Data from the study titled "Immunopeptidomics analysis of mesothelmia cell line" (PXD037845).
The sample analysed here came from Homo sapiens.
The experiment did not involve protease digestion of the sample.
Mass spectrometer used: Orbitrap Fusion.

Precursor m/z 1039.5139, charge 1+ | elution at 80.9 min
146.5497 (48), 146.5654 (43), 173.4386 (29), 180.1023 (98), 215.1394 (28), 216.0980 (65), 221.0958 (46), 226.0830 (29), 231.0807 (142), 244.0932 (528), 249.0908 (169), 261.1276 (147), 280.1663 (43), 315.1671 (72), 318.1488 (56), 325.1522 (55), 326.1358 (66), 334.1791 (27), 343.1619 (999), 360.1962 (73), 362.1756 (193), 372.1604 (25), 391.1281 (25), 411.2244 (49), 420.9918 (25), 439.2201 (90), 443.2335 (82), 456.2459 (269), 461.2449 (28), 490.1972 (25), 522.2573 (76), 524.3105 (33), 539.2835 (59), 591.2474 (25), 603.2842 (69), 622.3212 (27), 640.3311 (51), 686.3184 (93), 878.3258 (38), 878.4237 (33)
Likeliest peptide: NEVIM(ox)TIGF - 95%
Modifications: oxidation on M5; Precursor mass error: +1.0 ppm; Bonds covered: 4 of 8; Taxon: Homo sapiens; Stretches of unproven order: N1-E2, T6-F9
Matched peaks: 215.1394 (int. TI), 216.0980 (a2), 221.0958 (int. M(ox)T-CO), 231.0807 (int. M(ox)T-H2O), 244.0932 (b2), 249.0908 (int. M(ox)T), 261.1276 (int. IM(ox)), 315.1671 (a3), 343.1619 (b3), 360.1962 (int. VIM(ox)), 362.1756 (int. IM(ox)T), 439.2201 (b4-NH3), 456.2459 (b4), 461.2449 (int. VIM(ox)T), 539.2835 (b5-CH4SO), 603.2842 (b5), 640.3311 (b6-CH4SO), 686.3184 (b6-H2O)